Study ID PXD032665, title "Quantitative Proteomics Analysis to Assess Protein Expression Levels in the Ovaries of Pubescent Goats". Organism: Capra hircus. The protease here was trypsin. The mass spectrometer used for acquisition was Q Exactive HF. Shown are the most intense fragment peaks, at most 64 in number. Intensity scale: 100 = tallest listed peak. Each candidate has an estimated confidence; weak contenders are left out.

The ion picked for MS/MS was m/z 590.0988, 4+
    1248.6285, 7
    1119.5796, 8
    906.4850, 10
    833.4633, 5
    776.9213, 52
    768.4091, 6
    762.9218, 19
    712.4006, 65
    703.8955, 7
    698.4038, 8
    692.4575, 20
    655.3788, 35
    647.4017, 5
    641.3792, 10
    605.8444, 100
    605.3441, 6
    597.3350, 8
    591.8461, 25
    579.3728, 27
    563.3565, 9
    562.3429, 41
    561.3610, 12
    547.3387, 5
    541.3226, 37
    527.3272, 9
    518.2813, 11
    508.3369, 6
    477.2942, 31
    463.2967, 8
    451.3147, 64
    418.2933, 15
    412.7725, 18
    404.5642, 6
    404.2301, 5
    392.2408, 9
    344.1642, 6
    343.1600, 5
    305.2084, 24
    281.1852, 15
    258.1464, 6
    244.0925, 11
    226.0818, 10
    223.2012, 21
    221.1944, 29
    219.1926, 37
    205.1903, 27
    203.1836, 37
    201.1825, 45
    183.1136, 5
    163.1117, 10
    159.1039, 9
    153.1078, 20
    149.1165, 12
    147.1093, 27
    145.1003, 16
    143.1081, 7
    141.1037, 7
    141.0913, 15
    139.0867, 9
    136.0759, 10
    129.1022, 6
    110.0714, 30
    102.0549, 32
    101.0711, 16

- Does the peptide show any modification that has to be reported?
  Yep: an iTRAQ 8-plex tag on the N-terminus, an iTRAQ 8-plex tag on K2 and an iTRAQ 8-plex tag on K12.

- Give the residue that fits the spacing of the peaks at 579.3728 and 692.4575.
  A difference of 113.0847 is observed; it matches leucine or isoleucine (L/I), residue mass 113.0841.

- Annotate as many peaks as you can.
  451.3147 is y1 | 579.3728 is y2 | 692.4575 is y3 | 392.2408 is b1 | 412.7725 is b2 2+ | 477.2942 is b3 2+ | 541.3226 is b4 2+ | 605.8444 is b5 2+ | 655.3788 is b6 2+ | 712.4006 is b7 2+ | 776.9213 is b8 2+ | 833.4633 is b9 2+ | 561.3610 is y2-H2O | 562.3429 is y2-NH3 | 597.3350 is b5-NH3 2+ | 768.4091 is b8-NH3 2+ | 226.0818 is internal-NE-H2O | 244.0925 is internal-NE | 343.1600 is internal-EVN | 101.0711 is Q immonium | 102.0549 is E immonium | 305.2084 is tag ion

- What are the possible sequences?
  {"(itraq8)-SK(itraq8)EQEVNELLQK(itraq8)": "high"}

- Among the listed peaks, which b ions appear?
  b1, b2, b3, b4, b5, b6, b7, b8 and b9.

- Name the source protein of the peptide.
  Retinoic acid induced 14 (RAI14, A0A452FII2), residues 844 to 855; the same sequence is also encoded elsewhere (other genes: 3).